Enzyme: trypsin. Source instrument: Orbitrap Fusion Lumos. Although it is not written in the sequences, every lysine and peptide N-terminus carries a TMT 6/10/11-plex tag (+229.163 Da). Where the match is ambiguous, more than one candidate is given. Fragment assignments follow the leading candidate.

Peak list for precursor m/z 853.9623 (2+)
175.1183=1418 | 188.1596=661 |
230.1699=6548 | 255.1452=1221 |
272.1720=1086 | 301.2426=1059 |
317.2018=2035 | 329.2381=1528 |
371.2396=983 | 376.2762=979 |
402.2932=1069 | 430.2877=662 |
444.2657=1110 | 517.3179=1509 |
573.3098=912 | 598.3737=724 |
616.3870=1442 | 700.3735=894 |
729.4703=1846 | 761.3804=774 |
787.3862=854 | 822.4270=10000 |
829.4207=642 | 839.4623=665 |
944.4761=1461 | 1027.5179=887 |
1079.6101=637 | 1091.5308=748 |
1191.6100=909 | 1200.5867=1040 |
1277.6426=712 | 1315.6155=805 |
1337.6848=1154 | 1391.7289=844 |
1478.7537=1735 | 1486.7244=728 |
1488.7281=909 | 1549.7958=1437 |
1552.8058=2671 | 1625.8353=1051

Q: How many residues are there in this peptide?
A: Peptide length = 13 residues.

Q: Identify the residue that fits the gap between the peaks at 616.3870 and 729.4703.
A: gap=113.0833; residue=leucine or isoleucine (L/I); residue mass=113.0841

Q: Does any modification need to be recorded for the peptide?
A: No, none.

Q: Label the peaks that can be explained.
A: 175.1183: y1 | 230.1699: whole tag | 255.1452: y2-NH3 | 272.1720: y2 | 317.2018: b1 | 371.2396: y3 | 402.2932: a2 | 430.2877: b2 | 517.3179: b3 | 598.3737: b4-H2O | 616.3870: b4 | 729.4703: b5 | 1091.5308: y9 | 1277.6426: y11

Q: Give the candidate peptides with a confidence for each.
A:
* SISVLYGEEEVPR, 99%

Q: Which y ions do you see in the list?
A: y1, y2, y3, y9 and y11.

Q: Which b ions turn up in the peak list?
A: b1, b2, b3, b4 and b5.

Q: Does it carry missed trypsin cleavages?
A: The peptide contains none.